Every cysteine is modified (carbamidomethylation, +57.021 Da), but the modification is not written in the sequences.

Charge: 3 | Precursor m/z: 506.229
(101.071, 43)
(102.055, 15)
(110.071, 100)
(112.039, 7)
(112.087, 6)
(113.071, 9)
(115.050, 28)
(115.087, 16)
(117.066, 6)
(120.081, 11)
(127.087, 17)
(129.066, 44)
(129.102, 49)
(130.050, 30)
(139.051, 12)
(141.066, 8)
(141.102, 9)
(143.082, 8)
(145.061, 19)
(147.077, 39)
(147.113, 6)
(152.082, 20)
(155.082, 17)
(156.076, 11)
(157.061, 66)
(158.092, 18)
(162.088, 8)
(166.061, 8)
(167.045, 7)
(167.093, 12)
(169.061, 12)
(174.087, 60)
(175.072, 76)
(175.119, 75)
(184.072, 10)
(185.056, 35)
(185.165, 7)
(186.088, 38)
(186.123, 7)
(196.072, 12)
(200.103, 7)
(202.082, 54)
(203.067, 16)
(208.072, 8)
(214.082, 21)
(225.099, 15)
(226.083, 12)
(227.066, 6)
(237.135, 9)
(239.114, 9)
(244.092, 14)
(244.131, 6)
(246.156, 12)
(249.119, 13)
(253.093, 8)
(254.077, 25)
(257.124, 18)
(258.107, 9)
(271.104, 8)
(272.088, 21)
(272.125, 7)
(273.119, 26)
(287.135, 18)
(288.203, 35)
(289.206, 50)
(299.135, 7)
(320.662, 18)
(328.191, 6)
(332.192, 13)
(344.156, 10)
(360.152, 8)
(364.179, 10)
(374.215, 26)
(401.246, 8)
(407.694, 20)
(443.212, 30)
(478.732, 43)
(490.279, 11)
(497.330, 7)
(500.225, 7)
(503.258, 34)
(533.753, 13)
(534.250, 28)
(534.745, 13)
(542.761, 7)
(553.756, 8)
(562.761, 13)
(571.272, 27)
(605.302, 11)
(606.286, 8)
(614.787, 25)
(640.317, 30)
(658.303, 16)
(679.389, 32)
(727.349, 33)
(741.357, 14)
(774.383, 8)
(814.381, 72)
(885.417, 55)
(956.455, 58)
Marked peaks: 101.071 is Imm-Q | 102.055 is Imm-E | 110.071 is Imm-H | 112.087 is Imm-R-NH3 | 115.087 is internal-AA-CO | 117.066 is internal-SG-CO | 143.082 is internal-AA | 145.061 is internal-SG | 147.077 is internal-SS-CO | 157.061 is internal-SS-H2O | 158.092 is y1-NH3 | 174.087 is a2 | 175.072 is internal-SS | 175.119 is y1 | 184.072 is b2-H2O | 185.056 is b2-NH3 | 186.088 is internal-GQ | 200.103 is internal-QA | 202.082 is b2 | 225.099 is internal-SH | 246.156 is y2 | 257.124 is internal-GQA | 258.107 is internal-EQ | 271.104 is b3-H2O | 272.088 is b3-NH3 | 273.119 is internal-SGQ | 320.662 is y5++ | 344.156 is internal-SGQA | 360.152 is internal-SSGQ | 364.179 is y6++ | 374.215 is y3 | 407.694 is y7++ | 443.212 is y8++ | 478.732 is y9++ | 500.225 is parent-H2O+++ | 503.258 is y4 | 533.753 is y10-H2O++ | 534.250 is y10-NH3++ | 542.761 is y10++ | 562.761 is y11-NH3++ | 571.272 is y11++ | 614.787 is y12++ | 640.317 is y5 | 658.303 is y13++ | 727.349 is y6 | 814.381 is y7 | 885.417 is y8 | 956.455 is y9
Interpretation: NSSSGQAASSHEQAR (0.99)
Molecular formula: C57H93N23O26
Backbone bonds with an ion: 13 of 14
Source protein: Filaggrin (FLG, P20930)
Observed mass: 1515.665 Da
Order taken from the database: N1-S2

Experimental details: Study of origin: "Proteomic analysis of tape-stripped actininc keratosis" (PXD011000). The sample comes from Homo sapiens. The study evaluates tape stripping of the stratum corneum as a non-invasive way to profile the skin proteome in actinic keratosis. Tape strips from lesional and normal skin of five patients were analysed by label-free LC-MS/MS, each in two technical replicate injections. Sample conditions: material: skin stratum corneum (tape strip); clinical group: actinic keratosis lesion. Protease used: trypsin. The spectra come from Q Exactive, and fragmentation was by HCD.